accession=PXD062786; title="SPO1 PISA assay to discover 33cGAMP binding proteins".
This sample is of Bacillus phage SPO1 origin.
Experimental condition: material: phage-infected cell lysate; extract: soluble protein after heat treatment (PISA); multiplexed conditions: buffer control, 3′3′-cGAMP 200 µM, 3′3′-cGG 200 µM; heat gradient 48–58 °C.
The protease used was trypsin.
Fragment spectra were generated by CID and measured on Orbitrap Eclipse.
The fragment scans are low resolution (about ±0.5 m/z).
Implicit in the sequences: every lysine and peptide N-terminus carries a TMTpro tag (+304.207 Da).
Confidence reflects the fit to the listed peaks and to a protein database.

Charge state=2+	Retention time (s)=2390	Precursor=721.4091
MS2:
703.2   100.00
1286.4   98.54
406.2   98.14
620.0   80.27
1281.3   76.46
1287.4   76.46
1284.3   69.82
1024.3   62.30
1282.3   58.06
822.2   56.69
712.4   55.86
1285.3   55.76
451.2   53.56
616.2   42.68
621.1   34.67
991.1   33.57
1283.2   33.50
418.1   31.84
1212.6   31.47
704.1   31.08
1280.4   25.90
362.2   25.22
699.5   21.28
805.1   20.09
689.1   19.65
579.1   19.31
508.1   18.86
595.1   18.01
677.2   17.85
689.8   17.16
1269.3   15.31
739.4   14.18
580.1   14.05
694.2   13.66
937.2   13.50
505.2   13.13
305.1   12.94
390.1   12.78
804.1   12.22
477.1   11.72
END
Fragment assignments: 451.2 (y1) | 508.1 (y2) | 579.1 (y3) | 362.2 (b1) | 477.1 (b2) | 677.2 (b4) | 712.4 (p-H2O^2)
Matches:
* GDEASVAGK [90%]
Elemental formula: C49[13C]14H106N12[15N]4O21
Calculated monoisotopic mass: 1440.8070 Da
Mass error: -2.3 ppm
Intensity explained: 13%
Backbone bonds with an ion: 6 of 8
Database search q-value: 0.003
Measured neutral mass: 1440.804 Da
Residues whose order the peaks leave open: E3-A4, S5-V6